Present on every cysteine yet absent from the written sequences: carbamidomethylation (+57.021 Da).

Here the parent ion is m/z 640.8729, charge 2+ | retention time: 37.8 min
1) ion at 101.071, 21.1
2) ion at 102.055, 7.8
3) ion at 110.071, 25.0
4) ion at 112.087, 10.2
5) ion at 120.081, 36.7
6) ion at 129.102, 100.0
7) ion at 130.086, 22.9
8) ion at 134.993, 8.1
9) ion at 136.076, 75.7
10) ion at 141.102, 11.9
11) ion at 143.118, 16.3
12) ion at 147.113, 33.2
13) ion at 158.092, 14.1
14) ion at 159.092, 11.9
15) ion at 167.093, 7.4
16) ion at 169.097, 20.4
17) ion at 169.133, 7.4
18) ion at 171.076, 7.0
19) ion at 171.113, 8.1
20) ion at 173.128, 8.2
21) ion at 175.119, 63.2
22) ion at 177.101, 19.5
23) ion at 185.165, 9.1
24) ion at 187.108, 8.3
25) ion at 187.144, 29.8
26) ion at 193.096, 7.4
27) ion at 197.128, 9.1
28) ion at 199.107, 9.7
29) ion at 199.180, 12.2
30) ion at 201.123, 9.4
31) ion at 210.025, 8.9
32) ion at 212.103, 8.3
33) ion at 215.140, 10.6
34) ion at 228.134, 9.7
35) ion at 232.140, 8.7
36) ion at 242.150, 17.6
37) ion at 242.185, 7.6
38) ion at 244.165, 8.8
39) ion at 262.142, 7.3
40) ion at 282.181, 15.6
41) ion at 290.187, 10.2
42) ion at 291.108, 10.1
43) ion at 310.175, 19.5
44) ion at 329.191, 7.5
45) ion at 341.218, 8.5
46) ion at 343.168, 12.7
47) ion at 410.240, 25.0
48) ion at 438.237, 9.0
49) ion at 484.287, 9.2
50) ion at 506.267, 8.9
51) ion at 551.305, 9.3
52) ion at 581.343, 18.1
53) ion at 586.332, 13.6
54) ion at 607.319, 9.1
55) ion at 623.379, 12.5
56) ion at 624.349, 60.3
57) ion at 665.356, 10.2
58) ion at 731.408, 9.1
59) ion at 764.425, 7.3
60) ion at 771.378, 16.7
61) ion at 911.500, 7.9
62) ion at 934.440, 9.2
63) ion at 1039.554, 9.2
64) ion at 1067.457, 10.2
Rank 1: KLQFVNLQYK - 99%
Formula: C61H97N15O15; Calculated monoisotopic mass: 1279.7289 Da; Matched intensity: 34%; Cleavages seen: 7 of 9; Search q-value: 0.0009; Residues whose order the peaks leave open: K1-L2, N6-L7
What each peak is:
ion	m/z
immonium Q	101.071
immonium F	120.081
y1-H2O	129.102
y1-NH3	130.086
immonium Y	136.076
y1	147.113
b2	242.185
y2	310.175
y3	438.237
y5	665.356
y6	764.425
y7	911.500
y8	1039.554

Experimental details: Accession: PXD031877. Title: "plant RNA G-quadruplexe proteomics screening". Material from Arabidopsis thaliana was analysed. Conditions of this sample: material: 7-day-old seedling lysate. For digestion, trypsin was used. Spectra were acquired on Q Exactive HF-X.